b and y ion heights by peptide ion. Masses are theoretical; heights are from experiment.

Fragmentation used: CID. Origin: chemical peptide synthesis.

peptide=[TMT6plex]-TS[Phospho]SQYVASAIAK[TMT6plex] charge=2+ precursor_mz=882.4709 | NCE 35
789.503	100 y6+
1266.725	58 y10+
718.466	44 y5+
975.439	43 b6+
447.313	42 y2+
1051.635	41 y8+
376.276	36 y1+
888.572	27 y7+
560.397	22 y3+
1179.693	22 y9+
1317.629	22 b10+
631.434	21 y4+
713.307	19 b4+
1046.476	19 b7+
1388.666	16 b11+
498.216	8 b2+
331.218	7 b1+
585.248	4 b3+
717.366	3 y11++
1204.545	3 b9+
1433.724	3 y11+
1133.508	2 b8+

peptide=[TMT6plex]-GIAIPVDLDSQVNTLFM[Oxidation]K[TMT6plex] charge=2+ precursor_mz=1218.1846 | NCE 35
584.397	100 b4+
1851.972	74 y14+
471.313	57 b3+
895.545	53 b7+
1123.656	53 b9+
1312.713	41 y9+
1540.824	32 y11+
400.276	20 b2+
998.554	15 y6+
780.518	13 b6+
1427.740	11 y10+
1097.623	10 y7+
1437.815	10 b12+
670.380	9 y3+
1008.629	9 b8+
1655.851	9 y12+
376.276	7 y1+
1913.058	7 b16+
1765.990	6 b15+
1338.747	5 b11+
783.464	4 y4+
1551.858	4 b13+
1965.056	4 y15+
523.311	3 y2+
884.511	3 y5+
1652.906	3 b14+
681.450	2 b5+
926.490	2 y14++
1754.920	2 y13+
983.032	1 y15++

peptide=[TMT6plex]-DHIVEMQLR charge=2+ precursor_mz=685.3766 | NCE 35
676.345	100 y5+
1025.556	58 y8+
547.302	53 y4+
345.197	52 b1+
823.451	47 b5+
595.340	32 b3+
775.413	31 y6+
541.779	28 b7++
482.256	26 b2+
888.497	17 y7+
694.409	15 b4+
1195.634	15 b8+
412.229	14 b5++
1082.550	12 b7+
598.321	9 b8++
954.492	9 b6+
513.282	6 y8++
477.749	5 b6++
416.262	3 y3+
288.203	2 y2+
347.708	2 b4++
274.155	1 y4++
338.676	1 y5++
444.752	1 y7++
388.210	1 y6++

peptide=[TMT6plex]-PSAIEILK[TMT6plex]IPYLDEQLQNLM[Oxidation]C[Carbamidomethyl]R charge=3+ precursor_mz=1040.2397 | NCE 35
712.468	100 b9++
655.926	94 b8++
956.582	50 b13++
1695.783	50 y13+
1021.103	31 b14++
842.526	25 b11++
1083.566	25 y15++
1207.556	25 y9+
727.419	19 b5+
840.503	19 b6+
953.587	19 b7+
899.068	12 b12++
950.455	12 y7+
1085.132	12 b15++
1141.674	12 b16++
1205.703	12 b17++
1262.725	12 b18++
1310.845	12 b8+
1319.267	12 b19++
1322.583	12 y10+
1423.929	12 b9+
1472.800	12 b21++
485.292	6 b3+
598.376	6 b4+
837.371	6 y6+
848.395	6 y13++
904.937	6 y14++
1078.513	6 y8+
1196.650	6 y17++
1261.171	6 y18++
1317.714	6 y19++
1435.667	6 y11+

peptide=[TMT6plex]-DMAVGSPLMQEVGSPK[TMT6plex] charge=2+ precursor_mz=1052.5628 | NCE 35
376.276	100 y1+
880.468	74 y15++
473.328	56 y2+
973.552	35 y7+
790.397	25 b6+
1314.729	25 y10+
1458.782	19 y12+
1631.797	19 b14+
1000.534	18 b8+
345.197	16 b1+
646.343	16 b4+
547.275	14 b3+
617.382	14 y4+
703.365	11 b5+
1131.574	11 b9+
1388.675	11 b11+
1487.744	10 b12+
1728.850	10 b15+
476.238	9 b2+
845.493	9 y6+
1759.928	9 y15+
716.450	8 y5+
1217.676	8 y9+
560.361	6 y3+
814.948	6 y14++
887.449	6 b7+
1259.633	6 b10+
1401.761	6 y11+
1544.765	5 b13+
1557.851	5 y13+
701.384	4 y11++
729.895	2 y12++
1104.592	2 y8+
1628.888	2 y14+
657.868	1 y10++
779.429	1 y13++

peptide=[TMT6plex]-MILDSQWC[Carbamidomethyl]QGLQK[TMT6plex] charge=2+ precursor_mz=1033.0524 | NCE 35
702.406	100 b4+
1363.699	85 y9+
802.498	61 y5+
1148.608	29 y7+
962.529	26 y6+
917.496	23 b6+
474.295	20 b2+
1478.726	20 y10+
674.440	17 y4+
376.276	15 y1+
587.379	15 b3+
1103.576	15 b7+
1591.810	15 y11+
361.211	14 b1+
504.334	13 y2+
789.438	11 b5+
1689.829	10 b12+
1263.606	9 b8+
1391.665	9 b9+
1561.770	8 b11+
1704.894	8 y12+
1276.667	6 y8+
1448.686	6 b10+
617.418	5 y3+
852.951	3 y12++

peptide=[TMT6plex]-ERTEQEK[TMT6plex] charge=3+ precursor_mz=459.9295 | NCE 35
376.276	100 y1+
437.235	63 b5++
381.713	59 y4++
373.206	57 b4++
432.237	48 y5++
505.318	46 y2+
359.213	37 b1+
501.756	37 b6++
633.377	33 y3+
308.684	22 b3++
616.362	22 b3+
762.419	20 y4+
745.404	17 b4+
317.192	15 y3++
258.161	13 b2++
510.288	13 y6++
515.314	13 b2+
188.642	9 y1++
863.467	2 y5+

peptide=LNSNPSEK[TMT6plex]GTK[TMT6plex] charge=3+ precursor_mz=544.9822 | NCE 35
602.869	100 y7++
703.406	47 y9++
446.305	20 y4++
534.345	19 y3+
659.890	19 y8++
376.276	8 y1+
429.209	8 b4+
510.826	8 y5++
554.342	8 y6++
228.134	6 b2+
477.323	5 y2+
315.166	3 b3+
578.812	3 b9++
629.335	3 b10++
760.428	3 y10++
742.337	2 b7+
526.262	1 b5+

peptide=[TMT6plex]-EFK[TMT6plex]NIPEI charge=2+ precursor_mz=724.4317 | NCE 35
594.363	100 b6++
506.281	96 b2+
658.884	93 b7++
545.329	50 y7++
489.295	46 b4++
1090.666	25 b5+
358.197	11 y3+
359.213	7 b1+
977.582	7 b4+
1089.651	7 y7+
585.324	4 y5+

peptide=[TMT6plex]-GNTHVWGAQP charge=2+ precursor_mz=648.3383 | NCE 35
590.807	100 b9++
738.410	11 b5+
526.777	8 b8++
462.748	5 b6++
491.259	5 b7++
1052.547	4 b8+
924.489	3 b6+
369.708	2 b5++
558.267	2 y5+